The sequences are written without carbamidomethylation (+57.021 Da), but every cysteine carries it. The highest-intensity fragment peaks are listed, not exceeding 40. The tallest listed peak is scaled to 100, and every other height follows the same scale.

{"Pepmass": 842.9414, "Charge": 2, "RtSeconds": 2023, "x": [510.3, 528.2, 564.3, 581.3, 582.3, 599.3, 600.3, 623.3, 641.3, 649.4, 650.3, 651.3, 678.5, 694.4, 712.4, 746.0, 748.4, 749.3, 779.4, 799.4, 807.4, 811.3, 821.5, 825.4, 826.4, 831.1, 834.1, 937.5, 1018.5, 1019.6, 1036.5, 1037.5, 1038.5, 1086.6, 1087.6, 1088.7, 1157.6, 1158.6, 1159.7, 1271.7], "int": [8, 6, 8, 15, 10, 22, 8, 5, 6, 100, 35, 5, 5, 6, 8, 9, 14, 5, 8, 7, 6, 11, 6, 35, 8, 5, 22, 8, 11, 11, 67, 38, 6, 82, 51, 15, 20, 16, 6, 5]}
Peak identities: y7 at 649.4; y8 at 748.4; y11 at 1086.6; y12 at 1157.6; b6 at 528.2; b7 at 599.3; b10 at 937.5; b11 at 1036.5; b6-H2O at 510.3; b7-H2O at 581.3; b8-H2O at 678.5; b11-H2O at 1018.5; prec-H2O++ at 834.1; b7 isotope at 600.3; y7 isotope at 650.3; y8 isotope at 749.3; b11 isotope at 1037.5; y11 isotope at 1087.6; y12 isotope at 1158.6
Rank 1: ASQGALAPQLVPGNPAGH
How sure: 90%
Mods: none
Chemical formula: C73H117N23O23
Theoretical neutral mass: 1683.8693 Da
Bond coverage: 4 of 17
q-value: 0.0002
Neutral mass: 1683.868 Da
Order not shown by the fragments: A1-L6, P8-L10, P12-H18

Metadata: Conditions of this sample: run type: standard; material: synthetic tryptic peptide pool. The measurements used Orbitrap Fusion ETD as the mass spectrometer and CID for fragmentation. Fragment masses are of low resolution, good to about 0.5 m/z. Sample: chemically synthesised peptides.